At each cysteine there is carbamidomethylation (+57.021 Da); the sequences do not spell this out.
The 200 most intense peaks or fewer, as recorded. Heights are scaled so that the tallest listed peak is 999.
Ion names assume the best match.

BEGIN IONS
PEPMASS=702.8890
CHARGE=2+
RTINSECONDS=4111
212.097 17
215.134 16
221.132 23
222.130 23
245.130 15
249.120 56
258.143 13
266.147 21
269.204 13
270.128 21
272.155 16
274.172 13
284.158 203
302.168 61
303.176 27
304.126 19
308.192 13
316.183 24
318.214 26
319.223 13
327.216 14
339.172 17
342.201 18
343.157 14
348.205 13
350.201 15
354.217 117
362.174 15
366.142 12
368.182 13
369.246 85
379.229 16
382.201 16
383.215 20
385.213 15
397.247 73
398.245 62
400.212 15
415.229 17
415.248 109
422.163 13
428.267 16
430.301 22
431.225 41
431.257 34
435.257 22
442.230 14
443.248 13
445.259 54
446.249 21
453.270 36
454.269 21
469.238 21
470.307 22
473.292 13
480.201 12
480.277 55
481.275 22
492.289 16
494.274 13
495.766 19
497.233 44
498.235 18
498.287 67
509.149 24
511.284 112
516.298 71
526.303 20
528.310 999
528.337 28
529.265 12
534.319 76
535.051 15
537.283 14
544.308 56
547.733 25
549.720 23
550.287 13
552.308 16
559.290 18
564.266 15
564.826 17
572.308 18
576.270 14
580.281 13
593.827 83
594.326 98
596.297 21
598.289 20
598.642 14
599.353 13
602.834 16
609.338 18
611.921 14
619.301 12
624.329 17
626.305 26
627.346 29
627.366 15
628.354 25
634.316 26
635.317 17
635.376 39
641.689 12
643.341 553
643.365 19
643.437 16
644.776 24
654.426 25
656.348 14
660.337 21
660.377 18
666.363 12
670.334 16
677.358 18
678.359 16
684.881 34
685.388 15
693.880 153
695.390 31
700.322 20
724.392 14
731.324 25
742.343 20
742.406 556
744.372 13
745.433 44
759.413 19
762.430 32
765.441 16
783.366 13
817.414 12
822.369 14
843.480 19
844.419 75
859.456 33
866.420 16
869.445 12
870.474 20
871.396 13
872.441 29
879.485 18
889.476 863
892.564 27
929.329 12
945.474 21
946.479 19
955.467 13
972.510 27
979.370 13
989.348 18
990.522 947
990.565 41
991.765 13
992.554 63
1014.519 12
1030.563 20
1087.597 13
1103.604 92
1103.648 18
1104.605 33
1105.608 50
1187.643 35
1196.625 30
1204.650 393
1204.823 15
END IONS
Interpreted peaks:
431.26: y_4
528.31: y_5 +P
643.34: y_6 +D
742.41: y_7 +V
889.48: y_8 +F
990.52: y_9 +T
495.77: y_9++
1103.60: y_10 +L
552.31: y_10++
1204.65: y_11 +T
602.83: y_11++
302.17: b_3 +TVT
415.25: b_4 +L
516.30: b_5 +T
762.43: b_7 +FV
511.28: y_5-NH3
626.31: y_6-NH3
724.39: y_7-H2O
872.44: y_8-NH3
972.51: y_9-H2O
1187.64: y_11-NH3
593.83: y_11-H2O++
594.33: y_11-NH3++
643.37: y_12-H2O++
284.16: b_3-H2O
397.25: b_4-H2O
498.29: b_5-H2O
859.46: b_8-H2O
274.17: a_3
693.88: prec-H2O++
249.12: internal TF
316.18: internal TLT
1104.61: y_10 isotope
Call: TVTLTFVDPNGIK - 99%
Mods: none; Explained intensity: 66%; Bonds covered: 8 of 12

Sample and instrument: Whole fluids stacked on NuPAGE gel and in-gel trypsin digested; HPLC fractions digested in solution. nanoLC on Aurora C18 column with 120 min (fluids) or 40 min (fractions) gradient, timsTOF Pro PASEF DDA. Digestion: trypsin. The instrument used was timsTOF Pro.